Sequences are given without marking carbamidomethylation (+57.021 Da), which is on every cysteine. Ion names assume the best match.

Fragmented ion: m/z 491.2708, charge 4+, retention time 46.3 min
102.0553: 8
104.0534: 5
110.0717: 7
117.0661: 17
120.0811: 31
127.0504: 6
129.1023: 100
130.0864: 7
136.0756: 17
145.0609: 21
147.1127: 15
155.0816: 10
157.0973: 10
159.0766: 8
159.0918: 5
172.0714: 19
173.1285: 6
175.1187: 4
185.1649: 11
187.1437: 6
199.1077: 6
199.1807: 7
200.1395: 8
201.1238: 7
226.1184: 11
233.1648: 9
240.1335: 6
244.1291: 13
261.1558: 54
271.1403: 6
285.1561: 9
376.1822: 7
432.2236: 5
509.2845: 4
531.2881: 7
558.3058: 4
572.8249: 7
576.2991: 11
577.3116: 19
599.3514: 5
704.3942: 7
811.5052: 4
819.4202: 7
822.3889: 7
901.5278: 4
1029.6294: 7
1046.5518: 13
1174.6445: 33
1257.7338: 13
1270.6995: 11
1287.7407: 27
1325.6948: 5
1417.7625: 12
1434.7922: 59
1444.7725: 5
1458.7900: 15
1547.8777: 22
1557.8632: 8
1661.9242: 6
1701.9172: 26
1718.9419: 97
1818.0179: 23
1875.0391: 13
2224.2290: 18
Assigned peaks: 117.0661 = a2 | 120.0811 = immonium F | 127.0504 = b2-H2O | 129.1023 = y1-H2O | 130.0864 = y1-NH3 | 145.0609 = b2 | 147.1127 = y1 | 157.0973 = internal GV | 172.0714 = internal GN | 173.1285 = internal SI-CO | 201.1238 = internal SI | 226.1184 = b3-H2O | 244.1291 = b3 | 261.1558 = y2 | 271.1403 = internal VGN | 285.1561 = internal GNI | 376.1822 = y3 | 432.2236 = internal GNIF | 576.2991 = y5 | 704.3942 = y6 | 819.4202 = y7 | 1046.5518 = y9 | 1174.6445 = y10 | 1270.6995 = y11-NH3 | 1417.7625 = y12-NH3 | 1434.7922 = y12 | 1547.8777 = y13 | 1661.9242 = y14 | 1701.9172 = b16 | 1718.9419 = y15 | 1818.0179 = y16 | 1875.0391 = y17
Proposed peptide: SGVGNIFIKNLDKSIDNK
Probability: 0.99
Also possible: none
Modified residues: none | Chemical formula: C86H144N24O28 | Calculated monoisotopic mass: 1961.0582 Da | Cleavages seen: 14 of 17 | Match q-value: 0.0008 | Protein: Polyadenylate-binding protein 1 (Pabpc1, P29341) | Location: 96-113 | Species: Mus musculus | Observed mass: 1961.054 Da

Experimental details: This one is from Mus musculus. Take into account that no protease digestion was applied to these peptides. The data come from Q Exactive.